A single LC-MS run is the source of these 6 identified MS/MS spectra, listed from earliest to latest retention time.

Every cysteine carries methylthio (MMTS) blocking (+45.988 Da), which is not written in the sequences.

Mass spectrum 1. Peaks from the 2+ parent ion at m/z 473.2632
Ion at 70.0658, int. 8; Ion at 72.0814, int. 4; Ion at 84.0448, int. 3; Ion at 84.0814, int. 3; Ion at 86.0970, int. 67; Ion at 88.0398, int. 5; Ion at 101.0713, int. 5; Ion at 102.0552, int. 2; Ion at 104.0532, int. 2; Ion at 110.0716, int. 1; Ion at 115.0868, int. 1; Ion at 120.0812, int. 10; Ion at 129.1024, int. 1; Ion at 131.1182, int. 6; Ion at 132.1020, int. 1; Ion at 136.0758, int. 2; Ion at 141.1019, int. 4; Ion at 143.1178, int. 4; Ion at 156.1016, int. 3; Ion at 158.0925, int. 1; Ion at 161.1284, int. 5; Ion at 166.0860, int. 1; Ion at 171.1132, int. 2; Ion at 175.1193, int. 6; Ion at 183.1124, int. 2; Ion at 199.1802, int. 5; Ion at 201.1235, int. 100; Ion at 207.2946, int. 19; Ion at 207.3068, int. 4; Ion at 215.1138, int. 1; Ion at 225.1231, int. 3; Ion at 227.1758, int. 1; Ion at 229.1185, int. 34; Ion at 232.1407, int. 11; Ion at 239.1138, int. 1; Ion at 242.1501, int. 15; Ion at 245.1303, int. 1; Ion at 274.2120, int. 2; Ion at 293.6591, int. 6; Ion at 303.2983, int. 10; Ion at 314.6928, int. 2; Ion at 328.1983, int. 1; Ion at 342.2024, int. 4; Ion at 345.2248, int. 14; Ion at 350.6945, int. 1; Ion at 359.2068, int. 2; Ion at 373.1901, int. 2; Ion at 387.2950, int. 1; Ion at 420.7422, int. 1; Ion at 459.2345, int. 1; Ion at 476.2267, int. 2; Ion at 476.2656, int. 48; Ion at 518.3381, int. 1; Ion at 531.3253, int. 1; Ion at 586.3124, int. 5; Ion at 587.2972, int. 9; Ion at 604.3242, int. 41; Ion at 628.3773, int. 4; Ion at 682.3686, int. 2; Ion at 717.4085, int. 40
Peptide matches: {"DILQMLGR": "99%"}
Molecular formula: C40H72N12O12S
Precursor mass error: +0.5 ppm
Residues the ladder does not order: D1-I2
Peak assignments:
Ion at 70.0658, int. 8 (unassigned); Ion at 72.0814, int. 4 (unassigned); Ion at 84.0448, int. 3 (imm. Q-NH3); Ion at 84.0814, int. 3 (unassigned); Ion at 86.0970, int. 67 (imm. L/I); Ion at 88.0398, int. 5 (a1); Ion at 101.0713, int. 5 (imm. Q); Ion at 102.0552, int. 2 (unassigned); Ion at 104.0532, int. 2 (imm. M); Ion at 110.0716, int. 1 (unassigned); Ion at 115.0868, int. 1 (unassigned); Ion at 120.0812, int. 10 (unassigned); Ion at 129.1024, int. 1 (unassigned); Ion at 131.1182, int. 6 (unassigned); Ion at 132.1020, int. 1 (unassigned); Ion at 136.0758, int. 2 (unassigned); Ion at 141.1019, int. 4 (unassigned); Ion at 143.1178, int. 4 (internal LG-CO); Ion at 156.1016, int. 3 (unassigned); Ion at 158.0925, int. 1 (y1-NH3); Ion at 161.1284, int. 5 (unassigned); Ion at 166.0860, int. 1 (unassigned); Ion at 171.1132, int. 2 (internal LG); Ion at 175.1193, int. 6 (y1); Ion at 183.1124, int. 2 (unassigned); Ion at 199.1802, int. 5 (internal IL-CO); Ion at 201.1235, int. 100 (a2); Ion at 207.2946, int. 19 (unassigned); Ion at 207.3068, int. 4 (unassigned); Ion at 215.1138, int. 1 (y2-NH3); Ion at 225.1231, int. 3 (unassigned); Ion at 227.1758, int. 1 (internal IL); Ion at 229.1185, int. 34 (b2); Ion at 232.1407, int. 11 (y2); Ion at 239.1138, int. 1 (unassigned); Ion at 242.1501, int. 15 (internal LQ); Ion at 245.1303, int. 1 (internal ML); Ion at 274.2120, int. 2 (unassigned); Ion at 293.6591, int. 6 (unassigned); Ion at 303.2983, int. 10 (unassigned); Ion at 314.6928, int. 2 (unassigned); Ion at 328.1983, int. 1 (y3-NH3); Ion at 342.2024, int. 4 (b3); Ion at 345.2248, int. 14 (y3); Ion at 350.6945, int. 1 (y6-NH3++); Ion at 359.2068, int. 2 (y6++); Ion at 373.1901, int. 2 (internal LQM); Ion at 387.2950, int. 1 (unassigned); Ion at 420.7422, int. 1 (unassigned); Ion at 459.2345, int. 1 (y4-NH3); Ion at 476.2267, int. 2 (unassigned); Ion at 476.2656, int. 48 (y4); Ion at 518.3381, int. 1 (unassigned); Ion at 531.3253, int. 1 (unassigned); Ion at 586.3124, int. 5 (unassigned); Ion at 587.2972, int. 9 (y5-NH3); Ion at 604.3242, int. 41 (y5); Ion at 628.3773, int. 4 (unassigned); Ion at 682.3686, int. 2 (unassigned); Ion at 717.4085, int. 40 (y6)

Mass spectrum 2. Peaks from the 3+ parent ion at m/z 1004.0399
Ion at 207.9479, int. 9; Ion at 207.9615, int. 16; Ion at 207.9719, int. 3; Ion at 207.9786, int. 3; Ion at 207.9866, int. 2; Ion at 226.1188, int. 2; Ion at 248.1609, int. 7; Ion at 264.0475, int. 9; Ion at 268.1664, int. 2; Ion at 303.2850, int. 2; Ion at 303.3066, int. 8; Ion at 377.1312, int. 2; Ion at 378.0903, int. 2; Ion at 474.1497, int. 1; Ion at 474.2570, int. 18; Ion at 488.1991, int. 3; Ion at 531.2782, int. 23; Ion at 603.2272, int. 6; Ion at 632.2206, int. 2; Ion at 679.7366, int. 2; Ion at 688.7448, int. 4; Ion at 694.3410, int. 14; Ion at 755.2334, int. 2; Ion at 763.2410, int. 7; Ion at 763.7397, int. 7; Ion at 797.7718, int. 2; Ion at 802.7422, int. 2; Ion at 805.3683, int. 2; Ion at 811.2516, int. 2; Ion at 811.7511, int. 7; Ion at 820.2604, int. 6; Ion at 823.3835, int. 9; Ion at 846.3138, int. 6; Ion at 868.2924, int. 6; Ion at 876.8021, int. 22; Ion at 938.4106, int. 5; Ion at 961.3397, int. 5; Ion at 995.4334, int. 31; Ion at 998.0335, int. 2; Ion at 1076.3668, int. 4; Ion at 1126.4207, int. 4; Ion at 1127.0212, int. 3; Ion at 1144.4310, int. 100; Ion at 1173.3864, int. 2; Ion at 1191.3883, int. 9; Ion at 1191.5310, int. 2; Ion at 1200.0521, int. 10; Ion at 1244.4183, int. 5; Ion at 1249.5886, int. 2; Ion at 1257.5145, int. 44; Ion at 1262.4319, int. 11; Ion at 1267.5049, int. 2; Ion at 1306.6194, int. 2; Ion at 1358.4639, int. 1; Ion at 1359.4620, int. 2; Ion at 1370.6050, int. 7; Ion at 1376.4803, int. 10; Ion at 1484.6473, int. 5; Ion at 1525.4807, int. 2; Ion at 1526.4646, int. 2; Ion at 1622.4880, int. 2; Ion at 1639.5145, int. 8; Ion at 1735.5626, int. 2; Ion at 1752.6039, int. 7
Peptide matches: {"DKEDDGGEDDDANCNLICGDEYGPETK as its M+1 isotope": "99%"}
Molecular formula: C117H177N31O54S4
Taxon: Mus musculus
Residues the ladder does not order: D1-D4, G6-E8, P24-E25, T26-K27
Peak assignments:
Ion at 207.9479, int. 9 (unassigned); Ion at 207.9615, int. 16 (unassigned); Ion at 207.9719, int. 3 (unassigned); Ion at 207.9786, int. 3 (unassigned); Ion at 207.9866, int. 2 (unassigned); Ion at 226.1188, int. 2 (b2-H2O); Ion at 248.1609, int. 7 (y2); Ion at 264.0475, int. 9 (internal NC); Ion at 268.1664, int. 2 (unassigned); Ion at 303.2850, int. 2 (unassigned); Ion at 303.3066, int. 8 (unassigned); Ion at 377.1312, int. 2 (internal CNL); Ion at 378.0903, int. 2 (internal NCN); Ion at 474.1497, int. 1 (unassigned); Ion at 474.2570, int. 18 (y4); Ion at 488.1991, int. 3 (b4); Ion at 531.2782, int. 23 (y5); Ion at 603.2272, int. 6 (b5); Ion at 632.2206, int. 2 (unassigned); Ion at 679.7366, int. 2 (b13-H2O++); Ion at 688.7448, int. 4 (b13++); Ion at 694.3410, int. 14 (y6); Ion at 755.2334, int. 2 (unassigned); Ion at 763.2410, int. 7 (b14++); Ion at 763.7397, int. 7 (b14++ isotope); Ion at 797.7718, int. 2 (unassigned); Ion at 802.7422, int. 2 (unassigned); Ion at 805.3683, int. 2 (y7-H2O); Ion at 811.2516, int. 2 (b15-H2O++); Ion at 811.7511, int. 7 (b15-NH3++); Ion at 820.2604, int. 6 (b15++); Ion at 823.3835, int. 9 (y7); Ion at 846.3138, int. 6 (b8); Ion at 868.2924, int. 6 (b16-NH3++); Ion at 876.8021, int. 22 (b16++); Ion at 938.4106, int. 5 (y8); Ion at 961.3397, int. 5 (b9); Ion at 995.4334, int. 31 (y9); Ion at 998.0335, int. 2 (precursor-NH3+++); Ion at 1076.3668, int. 4 (b10); Ion at 1126.4207, int. 4 (y10-H2O); Ion at 1127.0212, int. 3 (unassigned); Ion at 1144.4310, int. 100 (y10); Ion at 1173.3864, int. 2 (b11-H2O); Ion at 1191.3883, int. 9 (b11); Ion at 1191.5310, int. 2 (unassigned); Ion at 1200.0521, int. 10 (unassigned); Ion at 1244.4183, int. 5 (b12-H2O); Ion at 1249.5886, int. 2 (unassigned); Ion at 1257.5145, int. 44 (y11); Ion at 1262.4319, int. 11 (b12); Ion at 1267.5049, int. 2 (unassigned); Ion at 1306.6194, int. 2 (unassigned); Ion at 1358.4639, int. 1 (b13-H2O); Ion at 1359.4620, int. 2 (b13-H2O isotope); Ion at 1370.6050, int. 7 (y12); Ion at 1376.4803, int. 10 (b13); Ion at 1484.6473, int. 5 (y13); Ion at 1525.4807, int. 2 (b14); Ion at 1526.4646, int. 2 (unassigned); Ion at 1622.4880, int. 2 (b15-NH3); Ion at 1639.5145, int. 8 (b15); Ion at 1735.5626, int. 2 (b16-NH3); Ion at 1752.6039, int. 7 (b16)

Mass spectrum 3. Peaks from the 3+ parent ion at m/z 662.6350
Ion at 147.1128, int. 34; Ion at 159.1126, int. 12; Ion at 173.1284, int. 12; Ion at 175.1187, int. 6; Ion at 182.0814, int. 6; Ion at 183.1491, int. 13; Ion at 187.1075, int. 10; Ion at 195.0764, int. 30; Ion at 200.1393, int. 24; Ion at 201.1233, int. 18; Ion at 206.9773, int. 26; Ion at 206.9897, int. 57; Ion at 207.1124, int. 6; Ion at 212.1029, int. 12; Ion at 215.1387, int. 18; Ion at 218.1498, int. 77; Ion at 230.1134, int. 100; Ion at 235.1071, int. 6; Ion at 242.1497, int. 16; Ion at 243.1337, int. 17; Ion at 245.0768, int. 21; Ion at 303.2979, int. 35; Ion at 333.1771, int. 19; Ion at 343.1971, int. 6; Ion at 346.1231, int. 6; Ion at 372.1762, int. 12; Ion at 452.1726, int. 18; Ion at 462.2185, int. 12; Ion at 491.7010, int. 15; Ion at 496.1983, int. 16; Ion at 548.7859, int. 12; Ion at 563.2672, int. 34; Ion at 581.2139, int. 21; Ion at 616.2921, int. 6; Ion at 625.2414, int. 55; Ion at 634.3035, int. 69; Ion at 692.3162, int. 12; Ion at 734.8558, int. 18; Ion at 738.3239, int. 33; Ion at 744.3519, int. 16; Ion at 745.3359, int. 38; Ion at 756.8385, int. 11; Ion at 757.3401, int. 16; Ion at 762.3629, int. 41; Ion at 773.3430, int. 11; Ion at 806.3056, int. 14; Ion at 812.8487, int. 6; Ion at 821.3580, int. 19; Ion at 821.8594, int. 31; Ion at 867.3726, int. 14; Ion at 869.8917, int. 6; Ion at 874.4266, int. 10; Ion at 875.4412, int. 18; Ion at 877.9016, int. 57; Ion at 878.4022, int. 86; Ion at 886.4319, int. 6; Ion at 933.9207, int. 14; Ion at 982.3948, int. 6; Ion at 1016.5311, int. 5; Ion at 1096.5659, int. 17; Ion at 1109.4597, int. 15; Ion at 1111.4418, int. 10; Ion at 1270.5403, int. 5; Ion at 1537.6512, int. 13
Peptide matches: {"TQLEELEDELQATEDAK plus an aluminium ion in place of three protons (+23.958 Da), site not determined": "90%"}
Peak assignments:
Ion at 147.1128, int. 34 (y1); Ion at 159.1126, int. 12 (unassigned); Ion at 173.1284, int. 12 (unassigned); Ion at 175.1187, int. 6 (unassigned); Ion at 182.0814, int. 6 (unassigned); Ion at 183.1491, int. 13 (unassigned); Ion at 187.1075, int. 10 (unassigned); Ion at 195.0764, int. 30 (unassigned); Ion at 200.1393, int. 24 (y2-H2O); Ion at 201.1233, int. 18 (y2-NH3); Ion at 206.9773, int. 26 (unassigned); Ion at 206.9897, int. 57 (unassigned); Ion at 207.1124, int. 6 (unassigned); Ion at 212.1029, int. 12 (b2-H2O); Ion at 215.1387, int. 18 (internal EL-CO); Ion at 218.1498, int. 77 (y2); Ion at 230.1134, int. 100 (b2); Ion at 235.1071, int. 6 (unassigned); Ion at 242.1497, int. 16 (internal QL); Ion at 243.1337, int. 17 (internal EL); Ion at 245.0768, int. 21 (internal ED); Ion at 303.2979, int. 35 (unassigned); Ion at 333.1771, int. 19 (y3); Ion at 343.1971, int. 6 (b3); Ion at 346.1231, int. 6 (internal TED); Ion at 372.1762, int. 12 (internal ELE); Ion at 452.1726, int. 18 (unassigned); Ion at 462.2185, int. 12 (y4); Ion at 491.7010, int. 15 (unassigned); Ion at 496.1983, int. 16 (b4); Ion at 548.7859, int. 12 (unassigned); Ion at 563.2672, int. 34 (y5); Ion at 581.2139, int. 21 (unassigned); Ion at 616.2921, int. 6 (y6-H2O); Ion at 625.2414, int. 55 (b5); Ion at 634.3035, int. 69 (y6); Ion at 692.3162, int. 12 (unassigned); Ion at 734.8558, int. 18 (unassigned); Ion at 738.3239, int. 33 (b6); Ion at 744.3519, int. 16 (y7-H2O); Ion at 745.3359, int. 38 (y7-NH3); Ion at 756.8385, int. 11 (unassigned); Ion at 757.3401, int. 16 (unassigned); Ion at 762.3629, int. 41 (y7); Ion at 773.3430, int. 11 (unassigned); Ion at 806.3056, int. 14 (unassigned); Ion at 812.8487, int. 6 (unassigned); Ion at 821.3580, int. 19 (unassigned); Ion at 821.8594, int. 31 (unassigned); Ion at 867.3726, int. 14 (b7); Ion at 869.8917, int. 6 (y15-H2O++); Ion at 874.4266, int. 10 (unassigned); Ion at 875.4412, int. 18 (y8); Ion at 877.9016, int. 57 (unassigned); Ion at 878.4022, int. 86 (unassigned); Ion at 886.4319, int. 6 (unassigned); Ion at 933.9207, int. 14 (y16-H2O++); Ion at 982.3948, int. 6 (b8); Ion at 1016.5311, int. 5 (unassigned); Ion at 1096.5659, int. 17 (unassigned); Ion at 1109.4597, int. 15 (unassigned); Ion at 1111.4418, int. 10 (b9); Ion at 1270.5403, int. 5 (unassigned); Ion at 1537.6512, int. 13 (unassigned)

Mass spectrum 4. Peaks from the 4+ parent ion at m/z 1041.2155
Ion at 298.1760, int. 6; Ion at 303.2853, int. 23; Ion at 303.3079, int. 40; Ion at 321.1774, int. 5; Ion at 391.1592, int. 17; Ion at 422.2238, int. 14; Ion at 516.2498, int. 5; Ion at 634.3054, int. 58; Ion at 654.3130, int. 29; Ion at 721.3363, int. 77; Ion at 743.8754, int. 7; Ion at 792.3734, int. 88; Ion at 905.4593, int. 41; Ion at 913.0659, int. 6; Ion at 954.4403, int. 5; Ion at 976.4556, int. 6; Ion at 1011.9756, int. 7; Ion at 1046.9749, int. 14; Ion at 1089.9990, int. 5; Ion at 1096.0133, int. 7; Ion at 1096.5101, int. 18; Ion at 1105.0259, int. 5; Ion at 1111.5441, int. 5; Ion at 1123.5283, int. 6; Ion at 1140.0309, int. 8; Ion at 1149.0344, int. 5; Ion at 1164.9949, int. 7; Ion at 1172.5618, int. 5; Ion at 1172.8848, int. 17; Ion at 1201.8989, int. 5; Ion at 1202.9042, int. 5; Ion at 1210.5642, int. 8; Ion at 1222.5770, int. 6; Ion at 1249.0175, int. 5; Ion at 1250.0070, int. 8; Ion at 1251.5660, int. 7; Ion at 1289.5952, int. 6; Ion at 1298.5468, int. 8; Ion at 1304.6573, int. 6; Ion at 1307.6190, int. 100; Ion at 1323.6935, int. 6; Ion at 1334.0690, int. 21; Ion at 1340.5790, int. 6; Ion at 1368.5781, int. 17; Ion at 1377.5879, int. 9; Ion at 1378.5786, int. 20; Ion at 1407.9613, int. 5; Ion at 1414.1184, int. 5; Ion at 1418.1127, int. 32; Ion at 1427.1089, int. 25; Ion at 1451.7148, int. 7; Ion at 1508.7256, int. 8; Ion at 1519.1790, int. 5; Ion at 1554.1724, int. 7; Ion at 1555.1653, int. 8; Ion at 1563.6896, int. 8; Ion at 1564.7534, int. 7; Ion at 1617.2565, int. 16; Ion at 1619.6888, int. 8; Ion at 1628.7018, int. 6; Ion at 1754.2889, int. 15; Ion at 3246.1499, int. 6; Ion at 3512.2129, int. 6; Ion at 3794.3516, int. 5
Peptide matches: {"SASYCSPSVPVHFNIQQDCGHFVASVPSSMLASPDTSSK as its M+2 isotope": "90%"}
Molecular formula: C177H271N47O59S5
Taxon: Mus musculus
Residues the ladder does not order: S1-S6, P7-F22, S29-M30, P34-D35, S37-K39
Peak assignments:
Ion at 298.1760, int. 6 (unassigned); Ion at 303.2853, int. 23 (unassigned); Ion at 303.3079, int. 40 (unassigned); Ion at 321.1774, int. 5 (y3); Ion at 391.1592, int. 17 (b4-H2O); Ion at 422.2238, int. 14 (y4); Ion at 516.2498, int. 5 (internal PSSML); Ion at 634.3054, int. 58 (y6); Ion at 654.3130, int. 29 (y13++); Ion at 721.3363, int. 77 (y7); Ion at 743.8754, int. 7 (unassigned); Ion at 792.3734, int. 88 (y8); Ion at 905.4593, int. 41 (y9); Ion at 913.0659, int. 6 (unassigned); Ion at 954.4403, int. 5 (unassigned); Ion at 976.4556, int. 6 (unassigned); Ion at 1011.9756, int. 7 (unassigned); Ion at 1046.9749, int. 14 (unassigned); Ion at 1089.9990, int. 5 (unassigned); Ion at 1096.0133, int. 7 (unassigned); Ion at 1096.5101, int. 18 (unassigned); Ion at 1105.0259, int. 5 (unassigned); Ion at 1111.5441, int. 5 (unassigned); Ion at 1123.5283, int. 6 (y11); Ion at 1140.0309, int. 8 (unassigned); Ion at 1149.0344, int. 5 (unassigned); Ion at 1164.9949, int. 7 (unassigned); Ion at 1172.5618, int. 5 (y33+++); Ion at 1172.8848, int. 17 (unassigned); Ion at 1201.8989, int. 5 (unassigned); Ion at 1202.9042, int. 5 (unassigned); Ion at 1210.5642, int. 8 (y12); Ion at 1222.5770, int. 6 (unassigned); Ion at 1249.0175, int. 5 (b22++); Ion at 1250.0070, int. 8 (unassigned); Ion at 1251.5660, int. 7 (unassigned); Ion at 1289.5952, int. 6 (y13-H2O); Ion at 1298.5468, int. 8 (b23++); Ion at 1304.6573, int. 6 (unassigned); Ion at 1307.6190, int. 100 (y13); Ion at 1323.6935, int. 6 (unassigned); Ion at 1334.0690, int. 21 (b24++); Ion at 1340.5790, int. 6 (unassigned); Ion at 1368.5781, int. 17 (b25-H2O++); Ion at 1377.5879, int. 9 (b25++); Ion at 1378.5786, int. 20 (unassigned); Ion at 1407.9613, int. 5 (unassigned); Ion at 1414.1184, int. 5 (unassigned); Ion at 1418.1127, int. 32 (b26-H2O++); Ion at 1427.1089, int. 25 (b26++); Ion at 1451.7148, int. 7 (unassigned); Ion at 1508.7256, int. 8 (unassigned); Ion at 1519.1790, int. 5 (unassigned); Ion at 1554.1724, int. 7 (b29-NH3++); Ion at 1555.1653, int. 8 (unassigned); Ion at 1563.6896, int. 8 (unassigned); Ion at 1564.7534, int. 7 (y16); Ion at 1617.2565, int. 16 (unassigned); Ion at 1619.6888, int. 8 (b30-NH3++); Ion at 1628.7018, int. 6 (unassigned); Ion at 1754.2889, int. 15 (unassigned); Ion at 3246.1499, int. 6 (unassigned); Ion at 3512.2129, int. 6 (unassigned); Ion at 3794.3516, int. 5 (unassigned)

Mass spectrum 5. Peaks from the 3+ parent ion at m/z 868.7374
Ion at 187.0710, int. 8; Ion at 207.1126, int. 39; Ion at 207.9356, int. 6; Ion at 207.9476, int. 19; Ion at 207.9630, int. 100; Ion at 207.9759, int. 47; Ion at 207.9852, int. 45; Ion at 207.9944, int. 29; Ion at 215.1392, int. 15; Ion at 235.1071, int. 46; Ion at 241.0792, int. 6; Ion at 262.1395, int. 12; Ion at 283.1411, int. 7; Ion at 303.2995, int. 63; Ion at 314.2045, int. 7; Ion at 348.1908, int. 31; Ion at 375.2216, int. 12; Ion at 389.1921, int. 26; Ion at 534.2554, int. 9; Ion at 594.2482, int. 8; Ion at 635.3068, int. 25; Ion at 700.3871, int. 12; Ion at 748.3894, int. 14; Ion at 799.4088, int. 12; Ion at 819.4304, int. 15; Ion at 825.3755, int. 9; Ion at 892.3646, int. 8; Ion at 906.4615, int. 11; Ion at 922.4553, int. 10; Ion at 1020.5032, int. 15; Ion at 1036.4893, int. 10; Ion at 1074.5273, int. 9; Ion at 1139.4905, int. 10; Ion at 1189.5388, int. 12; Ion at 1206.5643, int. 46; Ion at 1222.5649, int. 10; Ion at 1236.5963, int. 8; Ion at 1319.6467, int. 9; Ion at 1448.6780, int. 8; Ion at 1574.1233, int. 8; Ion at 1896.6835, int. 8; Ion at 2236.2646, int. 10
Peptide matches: {"SFLADAGYGEQELDANSALM[+15.9949]ELDK as its M+1 isotope": "90%"}
Molecular formula: C111H171N27O43S
Taxon: Mus musculus
Residues the ladder does not order: S1-F2, A4-D5, A6-Y8, G9-Q11, E12-L13, D14-A15, S17-E21, D23-K24
Peak assignments:
Ion at 187.0710, int. 8 (unassigned); Ion at 207.1126, int. 39 (a2); Ion at 207.9356, int. 6 (unassigned); Ion at 207.9476, int. 19 (unassigned); Ion at 207.9630, int. 100 (unassigned); Ion at 207.9759, int. 47 (unassigned); Ion at 207.9852, int. 45 (unassigned); Ion at 207.9944, int. 29 (unassigned); Ion at 215.1392, int. 15 (unassigned); Ion at 235.1071, int. 46 (b2); Ion at 241.0792, int. 6 (unassigned); Ion at 262.1395, int. 12 (y2); Ion at 283.1411, int. 7 (unassigned); Ion at 303.2995, int. 63 (unassigned); Ion at 314.2045, int. 7 (unassigned); Ion at 348.1908, int. 31 (b3); Ion at 375.2216, int. 12 (y3); Ion at 389.1921, int. 26 (unassigned); Ion at 534.2554, int. 9 (b5); Ion at 594.2482, int. 8 (unassigned); Ion at 635.3068, int. 25 (unassigned); Ion at 700.3871, int. 12 (y6-CH4SO); Ion at 748.3894, int. 14 (unassigned); Ion at 799.4088, int. 12 (unassigned); Ion at 819.4304, int. 15 (unassigned); Ion at 825.3755, int. 9 (b8); Ion at 892.3646, int. 8 (unassigned); Ion at 906.4615, int. 11 (unassigned); Ion at 922.4553, int. 10 (y8); Ion at 1020.5032, int. 15 (unassigned); Ion at 1036.4893, int. 10 (y9); Ion at 1074.5273, int. 9 (unassigned); Ion at 1139.4905, int. 10 (b11); Ion at 1189.5388, int. 12 (unassigned); Ion at 1206.5643, int. 46 (unassigned); Ion at 1222.5649, int. 10 (y11); Ion at 1236.5963, int. 8 (unassigned); Ion at 1319.6467, int. 9 (unassigned); Ion at 1448.6780, int. 8 (unassigned); Ion at 1574.1233, int. 8 (unassigned); Ion at 1896.6835, int. 8 (unassigned); Ion at 2236.2646, int. 10 (unassigned)

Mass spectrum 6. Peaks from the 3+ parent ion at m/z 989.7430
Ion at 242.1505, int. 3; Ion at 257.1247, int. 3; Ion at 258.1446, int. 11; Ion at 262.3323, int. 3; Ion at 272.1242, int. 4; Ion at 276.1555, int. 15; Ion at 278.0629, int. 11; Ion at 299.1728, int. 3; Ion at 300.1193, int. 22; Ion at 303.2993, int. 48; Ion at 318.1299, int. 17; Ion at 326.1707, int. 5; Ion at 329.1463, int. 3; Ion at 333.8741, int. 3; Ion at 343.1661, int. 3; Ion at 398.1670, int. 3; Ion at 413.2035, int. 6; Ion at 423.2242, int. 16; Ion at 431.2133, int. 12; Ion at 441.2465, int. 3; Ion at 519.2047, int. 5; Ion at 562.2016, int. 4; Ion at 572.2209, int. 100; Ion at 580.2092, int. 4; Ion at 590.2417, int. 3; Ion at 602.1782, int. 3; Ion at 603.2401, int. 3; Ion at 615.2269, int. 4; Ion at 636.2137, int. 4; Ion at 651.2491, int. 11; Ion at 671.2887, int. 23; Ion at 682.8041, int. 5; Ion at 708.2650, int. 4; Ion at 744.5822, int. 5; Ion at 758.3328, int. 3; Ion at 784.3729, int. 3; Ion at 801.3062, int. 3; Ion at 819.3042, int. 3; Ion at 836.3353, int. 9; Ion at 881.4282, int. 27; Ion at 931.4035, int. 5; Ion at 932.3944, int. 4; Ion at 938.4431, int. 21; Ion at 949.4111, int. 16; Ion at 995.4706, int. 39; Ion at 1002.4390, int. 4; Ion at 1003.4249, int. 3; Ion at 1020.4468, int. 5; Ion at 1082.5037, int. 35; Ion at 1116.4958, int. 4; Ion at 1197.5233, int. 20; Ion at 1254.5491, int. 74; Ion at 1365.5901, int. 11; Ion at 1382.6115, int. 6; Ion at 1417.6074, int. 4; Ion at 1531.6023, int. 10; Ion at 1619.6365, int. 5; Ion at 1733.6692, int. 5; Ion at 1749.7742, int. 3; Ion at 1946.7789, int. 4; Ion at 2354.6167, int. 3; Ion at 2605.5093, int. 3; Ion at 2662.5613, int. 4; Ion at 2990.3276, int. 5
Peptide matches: {"STELCAGQLAGGVDSCQGDSGGPLVCFEK as its M+1 isotope": "99%"}
Molecular formula: C119H192N32O44S6
Taxon: Mus musculus
Residues the ladder does not order: S1-E3, G11-V13, D14-S15, E28-K29
Peak assignments:
Ion at 242.1505, int. 3 (internal QL); Ion at 257.1247, int. 3 (internal AGQ); Ion at 258.1446, int. 11 (y2-H2O); Ion at 262.3323, int. 3 (unassigned); Ion at 272.1242, int. 4 (internal GVD); Ion at 276.1555, int. 15 (y2); Ion at 278.0629, int. 11 (internal CQ); Ion at 299.1728, int. 3 (internal GQL); Ion at 300.1193, int. 22 (b3-H2O); Ion at 303.2993, int. 48 (unassigned); Ion at 318.1299, int. 17 (b3); Ion at 326.1707, int. 5 (unassigned); Ion at 329.1463, int. 3 (internal GGVD); Ion at 333.8741, int. 3 (unassigned); Ion at 343.1661, int. 3 (unassigned); Ion at 398.1670, int. 3 (unassigned); Ion at 413.2035, int. 6 (b4-H2O); Ion at 423.2242, int. 16 (y3); Ion at 431.2133, int. 12 (b4); Ion at 441.2465, int. 3 (unassigned); Ion at 519.2047, int. 5 (unassigned); Ion at 562.2016, int. 4 (b5-H2O); Ion at 572.2209, int. 100 (y4); Ion at 580.2092, int. 4 (b5); Ion at 590.2417, int. 3 (unassigned); Ion at 602.1782, int. 3 (unassigned); Ion at 603.2401, int. 3 (unassigned); Ion at 615.2269, int. 4 (unassigned); Ion at 636.2137, int. 4 (unassigned); Ion at 651.2491, int. 11 (b6); Ion at 671.2887, int. 23 (y5); Ion at 682.8041, int. 5 (y13-H2O++); Ion at 708.2650, int. 4 (b7); Ion at 744.5822, int. 5 (unassigned); Ion at 758.3328, int. 3 (unassigned); Ion at 784.3729, int. 3 (y6); Ion at 801.3062, int. 3 (y15-NH3++); Ion at 819.3042, int. 3 (b8-NH3); Ion at 836.3353, int. 9 (b8); Ion at 881.4282, int. 27 (y7); Ion at 931.4035, int. 5 (b9-H2O); Ion at 932.3944, int. 4 (b9-NH3); Ion at 938.4431, int. 21 (y8); Ion at 949.4111, int. 16 (b9); Ion at 995.4706, int. 39 (y9); Ion at 1002.4390, int. 4 (b10-H2O); Ion at 1003.4249, int. 3 (b10-NH3); Ion at 1020.4468, int. 5 (b10); Ion at 1082.5037, int. 35 (y10); Ion at 1116.4958, int. 4 (unassigned); Ion at 1197.5233, int. 20 (y11); Ion at 1254.5491, int. 74 (y12); Ion at 1365.5901, int. 11 (y13-NH3); Ion at 1382.6115, int. 6 (y13); Ion at 1417.6074, int. 4 (b15-H2O); Ion at 1531.6023, int. 10 (y14); Ion at 1619.6365, int. 5 (unassigned); Ion at 1733.6692, int. 5 (y16); Ion at 1749.7742, int. 3 (unassigned); Ion at 1946.7789, int. 4 (y19); Ion at 2354.6167, int. 3 (unassigned); Ion at 2605.5093, int. 3 (unassigned); Ion at 2662.5613, int. 4 (unassigned); Ion at 2990.3276, int. 5 (unassigned)

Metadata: The sample was sourced from Mus musculus. The sample was digested using trypsin. Fragmentation type: HCD.